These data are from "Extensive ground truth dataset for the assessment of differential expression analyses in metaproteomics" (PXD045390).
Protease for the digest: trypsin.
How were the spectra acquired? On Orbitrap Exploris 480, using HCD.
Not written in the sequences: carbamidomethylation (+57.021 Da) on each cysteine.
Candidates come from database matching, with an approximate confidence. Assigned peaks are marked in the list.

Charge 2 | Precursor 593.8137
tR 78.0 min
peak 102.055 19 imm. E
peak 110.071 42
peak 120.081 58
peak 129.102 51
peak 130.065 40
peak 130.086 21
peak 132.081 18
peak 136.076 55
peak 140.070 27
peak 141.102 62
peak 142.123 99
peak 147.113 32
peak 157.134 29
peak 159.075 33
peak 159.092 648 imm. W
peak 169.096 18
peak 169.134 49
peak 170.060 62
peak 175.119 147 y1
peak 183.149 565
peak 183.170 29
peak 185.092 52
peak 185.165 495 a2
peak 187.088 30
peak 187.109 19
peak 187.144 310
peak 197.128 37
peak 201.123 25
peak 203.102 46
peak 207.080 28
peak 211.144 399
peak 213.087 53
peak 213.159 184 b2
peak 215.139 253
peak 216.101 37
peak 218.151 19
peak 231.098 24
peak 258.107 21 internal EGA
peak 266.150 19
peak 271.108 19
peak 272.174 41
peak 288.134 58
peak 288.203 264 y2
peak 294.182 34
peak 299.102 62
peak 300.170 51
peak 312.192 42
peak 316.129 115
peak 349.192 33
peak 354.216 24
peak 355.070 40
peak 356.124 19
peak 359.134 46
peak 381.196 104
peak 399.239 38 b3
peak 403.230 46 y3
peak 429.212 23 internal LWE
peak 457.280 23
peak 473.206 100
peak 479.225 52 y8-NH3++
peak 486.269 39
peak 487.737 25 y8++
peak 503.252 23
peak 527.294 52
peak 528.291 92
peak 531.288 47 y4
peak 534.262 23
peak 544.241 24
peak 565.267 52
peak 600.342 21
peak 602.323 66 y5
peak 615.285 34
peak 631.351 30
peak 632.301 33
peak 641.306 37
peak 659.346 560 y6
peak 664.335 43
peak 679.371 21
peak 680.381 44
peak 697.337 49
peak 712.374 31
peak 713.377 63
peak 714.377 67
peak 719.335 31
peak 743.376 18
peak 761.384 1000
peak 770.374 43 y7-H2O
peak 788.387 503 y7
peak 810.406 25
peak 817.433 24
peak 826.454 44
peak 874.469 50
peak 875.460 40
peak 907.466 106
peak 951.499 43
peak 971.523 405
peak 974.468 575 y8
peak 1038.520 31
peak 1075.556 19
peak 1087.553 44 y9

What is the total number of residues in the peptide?
It contains 10 residues.

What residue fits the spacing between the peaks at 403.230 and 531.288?
Between the peaks lies a gap of 128.058, matching glutamine (Q), for which the residue mass is 128.059.

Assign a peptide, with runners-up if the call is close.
{"VLWEGAQDIR": "near certain"}

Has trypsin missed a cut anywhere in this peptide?
It has none.

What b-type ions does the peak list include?
b2 and b3.

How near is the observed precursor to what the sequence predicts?
By calculation the m/z is 593.8144, which means an error of -1.2 ppm.

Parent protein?
DUF3830 family protein (pRL100064, Q1M870, Rhizobium johnstonii), residues 122 to 131.